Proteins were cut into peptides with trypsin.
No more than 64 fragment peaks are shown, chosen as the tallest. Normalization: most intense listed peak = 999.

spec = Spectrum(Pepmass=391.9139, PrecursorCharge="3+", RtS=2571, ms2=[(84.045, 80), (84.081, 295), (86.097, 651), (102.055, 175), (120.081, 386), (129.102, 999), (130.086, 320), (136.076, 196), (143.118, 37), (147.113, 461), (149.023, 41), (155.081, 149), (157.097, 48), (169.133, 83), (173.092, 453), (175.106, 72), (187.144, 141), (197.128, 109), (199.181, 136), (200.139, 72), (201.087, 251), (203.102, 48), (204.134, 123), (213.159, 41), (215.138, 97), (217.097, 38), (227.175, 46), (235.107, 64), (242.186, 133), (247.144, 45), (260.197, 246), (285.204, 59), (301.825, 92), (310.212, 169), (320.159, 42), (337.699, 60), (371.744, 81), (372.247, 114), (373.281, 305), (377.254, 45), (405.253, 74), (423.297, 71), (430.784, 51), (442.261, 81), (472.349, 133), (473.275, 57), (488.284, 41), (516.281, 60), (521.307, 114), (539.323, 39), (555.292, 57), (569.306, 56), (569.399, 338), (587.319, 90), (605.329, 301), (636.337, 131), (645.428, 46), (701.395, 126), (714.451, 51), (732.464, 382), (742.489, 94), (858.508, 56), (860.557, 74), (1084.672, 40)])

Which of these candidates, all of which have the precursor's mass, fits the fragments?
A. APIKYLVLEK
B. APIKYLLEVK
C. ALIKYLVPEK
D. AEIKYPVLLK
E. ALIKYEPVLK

Candidate D: AEIKYPVLLK.

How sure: 99%
Assigned peaks:
84.045: imm(E-H2O)
84.081: imm(K-NH3)
86.097: imm(L/I)
102.055: imm(E)
129.102: y1-H2O
130.086: y1-NH3
136.076: imm(Y)
147.113: y1
169.133: int. PV-CO
173.092: a2
187.144: y3(2+)
197.128: int. PV
199.181: int. LL-CO
201.087: b2
213.159: int. VL
227.175: int. LL
242.186: y2-H2O
260.197: y2
285.204: y5(2+)
310.212: int. PVL
373.281: y3
423.297: int. PVLL
430.784: y7(2+)
442.261: b4
472.349: y4
473.275: int. YPVL
488.284: int. KYPV
569.399: y5
587.319: b5-H2O
605.329: b5
732.464: y6
860.557: y7
1084.672: y9-H2O